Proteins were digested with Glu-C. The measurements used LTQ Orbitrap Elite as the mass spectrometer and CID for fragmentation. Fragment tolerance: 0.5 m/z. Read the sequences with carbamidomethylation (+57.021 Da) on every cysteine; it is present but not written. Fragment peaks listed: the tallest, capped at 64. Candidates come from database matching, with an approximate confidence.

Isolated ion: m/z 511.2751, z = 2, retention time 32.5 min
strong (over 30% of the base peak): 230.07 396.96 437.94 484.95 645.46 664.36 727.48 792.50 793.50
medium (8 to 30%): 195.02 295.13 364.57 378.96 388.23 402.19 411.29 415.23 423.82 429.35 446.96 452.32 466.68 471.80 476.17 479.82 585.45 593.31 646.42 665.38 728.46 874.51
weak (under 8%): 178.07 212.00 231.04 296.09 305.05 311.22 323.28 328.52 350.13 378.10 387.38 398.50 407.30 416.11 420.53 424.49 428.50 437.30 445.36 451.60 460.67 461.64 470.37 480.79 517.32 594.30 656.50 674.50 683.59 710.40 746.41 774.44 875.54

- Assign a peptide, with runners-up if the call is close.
  TQKARAAFE
Confidence: almost certain, 99%
Other contenders: n/a

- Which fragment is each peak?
  295.13 y2
437.30 y4
593.31 y5
664.36 y6
792.50 y7
396.96 y7++
230.07 b2
429.35 b4
585.45 b5
656.50 b6
727.48 b7
874.51 b8
437.94 b8++
774.44 y7-H2O
411.29 b4-H2O
710.40 b7-NH3
594.30 y5 13C
665.38 y6 13C
728.46 b7 13C
793.50 y7 13C
875.54 b8 13C

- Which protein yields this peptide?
  Hsp90 co-chaperone Cdc37 (cdc37, O94740), residues 396 to 404.